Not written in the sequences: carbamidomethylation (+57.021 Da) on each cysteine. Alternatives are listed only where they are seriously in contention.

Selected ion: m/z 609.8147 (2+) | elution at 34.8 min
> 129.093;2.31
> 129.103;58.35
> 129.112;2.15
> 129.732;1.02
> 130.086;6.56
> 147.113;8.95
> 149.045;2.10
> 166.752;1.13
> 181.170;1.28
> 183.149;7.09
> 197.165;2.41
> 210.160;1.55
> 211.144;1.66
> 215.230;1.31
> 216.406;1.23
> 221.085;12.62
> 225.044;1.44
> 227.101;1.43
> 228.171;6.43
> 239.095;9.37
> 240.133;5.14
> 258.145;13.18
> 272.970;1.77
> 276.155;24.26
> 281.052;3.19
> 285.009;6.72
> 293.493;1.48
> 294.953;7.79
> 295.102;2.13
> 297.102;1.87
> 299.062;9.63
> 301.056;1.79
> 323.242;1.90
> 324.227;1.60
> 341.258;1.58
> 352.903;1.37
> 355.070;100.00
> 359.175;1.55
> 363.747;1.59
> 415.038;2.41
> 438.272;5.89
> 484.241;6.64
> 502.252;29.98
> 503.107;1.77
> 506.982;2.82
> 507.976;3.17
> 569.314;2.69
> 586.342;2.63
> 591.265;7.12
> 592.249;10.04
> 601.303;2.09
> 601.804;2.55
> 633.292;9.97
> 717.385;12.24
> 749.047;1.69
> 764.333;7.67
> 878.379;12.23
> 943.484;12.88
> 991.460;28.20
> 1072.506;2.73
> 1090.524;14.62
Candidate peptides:
#1 KVLNMMPEEK, 99%
Mods: none | Molecular formula: C52H91N13O16S2 | Calculated monoisotopic mass: 1217.6148 Da | Intensity explained: 56% | Source protein: Tudor-interacting repair regulator protein (NUDT16L1, Q9BRJ7) | Measured neutral mass: 1217.615 Da | Order not shown by the fragments: P7-E8
Marked peaks: 129.103 is y1-H2O+ | 502.252 is y4+ | 991.460 is y8+ | 276.155 is y2+ | 1090.524 is y9+ | 258.145 is y2-H2O+ | 943.484 is b8+ | 717.385 is b6+ | 878.379 is y7+ | 633.292 is y5+ | 147.113 is y1+ | 764.333 is y6+ | 484.241 is y4-H2O+ | 130.086 is y1-NH3+ | 228.171 is b2+ | 438.272 is b4-NH3+ | 1072.506 is b9+ | 569.314 is b5-NH3+ | 586.342 is b5+ | 601.804 is precursor-NH3++ isotope | 601.303 is precursor-NH3++ | 323.242 is b3-H2O+ | 211.144 is b2-NH3+ | 324.227 is b3-NH3+ | 341.258 is b3+ | 210.160 is b2-H2O+ | 359.175 is int. LNM | 227.101 is int. PE

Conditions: Species sampled: Homo sapiens. Fragmented using HCD.